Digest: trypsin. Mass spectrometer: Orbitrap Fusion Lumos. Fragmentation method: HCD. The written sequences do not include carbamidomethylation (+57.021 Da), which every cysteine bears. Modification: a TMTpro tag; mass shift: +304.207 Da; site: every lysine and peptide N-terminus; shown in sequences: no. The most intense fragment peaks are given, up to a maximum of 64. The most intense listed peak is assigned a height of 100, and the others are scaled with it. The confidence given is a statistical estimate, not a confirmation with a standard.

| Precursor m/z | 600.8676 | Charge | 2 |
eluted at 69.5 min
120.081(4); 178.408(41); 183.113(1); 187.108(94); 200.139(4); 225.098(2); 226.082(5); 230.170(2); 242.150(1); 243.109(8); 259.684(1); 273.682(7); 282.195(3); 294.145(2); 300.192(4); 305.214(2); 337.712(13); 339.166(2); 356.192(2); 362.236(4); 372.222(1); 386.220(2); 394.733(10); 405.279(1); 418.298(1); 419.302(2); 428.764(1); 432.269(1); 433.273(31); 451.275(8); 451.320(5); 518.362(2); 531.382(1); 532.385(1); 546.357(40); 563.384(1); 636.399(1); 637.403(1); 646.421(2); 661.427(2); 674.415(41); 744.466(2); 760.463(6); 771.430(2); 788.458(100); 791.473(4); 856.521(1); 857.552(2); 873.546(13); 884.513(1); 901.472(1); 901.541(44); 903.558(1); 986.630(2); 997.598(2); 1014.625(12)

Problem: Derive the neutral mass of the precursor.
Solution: Taking the proton mass 1.00728 off the m/z and then multiplying by 2 gives 1199.721 Da.

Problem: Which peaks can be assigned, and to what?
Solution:
- y2 +PA, 187.11
- y3 +I, 300.19
- b1 +G, 362.24
- b2 +A, 433.27
- b3 +L, 546.36
- b4 +Q, 674.42
- b5 +N, 788.46
- b6 +I, 901.54
- b7 +I, 1014.63
- b5-NH3, 771.43
- b6-NH3, 884.51
- b7-NH3, 997.60
- a2, 405.28
- a3, 518.36
- a4, 646.42
- a5, 760.46
- a6, 873.55
- a7, 986.63
- int LQ, 242.15
- int QN, 243.11
- int LQN, 356.19
- intact tag, 305.21

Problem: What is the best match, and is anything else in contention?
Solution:
#1 GALQNIIPA (0.99)